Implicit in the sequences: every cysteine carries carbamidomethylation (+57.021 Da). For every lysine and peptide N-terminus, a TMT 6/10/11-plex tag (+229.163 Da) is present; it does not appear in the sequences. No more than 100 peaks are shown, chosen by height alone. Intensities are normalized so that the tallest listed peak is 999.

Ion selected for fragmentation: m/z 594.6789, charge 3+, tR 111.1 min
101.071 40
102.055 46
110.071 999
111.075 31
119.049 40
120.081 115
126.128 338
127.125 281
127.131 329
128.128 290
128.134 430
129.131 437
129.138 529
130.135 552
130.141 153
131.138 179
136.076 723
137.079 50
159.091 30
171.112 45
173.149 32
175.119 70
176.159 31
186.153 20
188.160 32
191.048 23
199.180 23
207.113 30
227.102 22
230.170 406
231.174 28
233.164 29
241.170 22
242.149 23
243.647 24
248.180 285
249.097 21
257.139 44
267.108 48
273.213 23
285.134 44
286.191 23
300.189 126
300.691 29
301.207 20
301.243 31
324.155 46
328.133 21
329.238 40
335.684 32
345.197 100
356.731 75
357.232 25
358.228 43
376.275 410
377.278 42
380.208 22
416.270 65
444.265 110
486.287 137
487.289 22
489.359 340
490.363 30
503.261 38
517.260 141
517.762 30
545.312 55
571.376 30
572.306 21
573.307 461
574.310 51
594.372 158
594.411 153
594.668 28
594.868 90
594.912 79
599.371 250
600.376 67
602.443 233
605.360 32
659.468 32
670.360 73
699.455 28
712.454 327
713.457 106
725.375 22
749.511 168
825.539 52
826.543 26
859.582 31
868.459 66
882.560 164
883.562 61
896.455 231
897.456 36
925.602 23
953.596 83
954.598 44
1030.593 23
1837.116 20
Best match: DVEPPEHFILK (almost certain)
Modifications: only the fixed ones; Precursor mass error: +1.1 ppm; Backbone bonds with an ion: 9 of 10; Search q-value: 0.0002; Protein: Arginase-2, mitochondrial (Arg2, O08691); Protein positions: 200-210; Organism: Mus musculus; Measured neutral mass: 1781.015 Da; Order taken from the database: P5-E6
Identified fragments: 102.06 Imm-E | 110.07 Imm-H | 111.08 Imm-H 13C | 120.08 Imm-F | 126.13 reporter | 127.13 reporter | 127.13 reporter | 128.13 reporter | 128.13 reporter | 129.13 reporter | 129.14 reporter | 130.14 reporter | 130.14 reporter | 131.14 reporter | 227.10 internal-EP | 230.17 cleaved tag | 231.17 cleaved tag 13C | 249.10 internal-EH-H2O | 257.14 internal-HF-CO | 267.11 internal-EH | 285.13 internal-HF | 324.16 internal-EPP | 345.20 b1 | 376.28 y1 | 377.28 y1 13C | 416.27 a2 | 444.27 b2 | 489.36 y2 | 490.36 y2 13C | 517.26 b7 2+ | 517.76 b7 2+ 13C | 545.31 a3 | 573.31 b3 | 574.31 b3 13C | 602.44 y3 | 605.36 y8 2+ | 670.36 b4 | 749.51 y4 | 868.46 a6 | 896.46 b6 | 897.46 b6 13C

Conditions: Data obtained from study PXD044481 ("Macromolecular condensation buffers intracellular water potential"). Taxon: Mus musculus. Sample details: material: primary lung fibroblasts; tmt channels: control, hypoosmotic, hyperosmotic, low temperature, high temperature (duplicates) mixed in one run. The protease used was trypsin. Mass spectrometer Q Exactive, fragmentation HCD.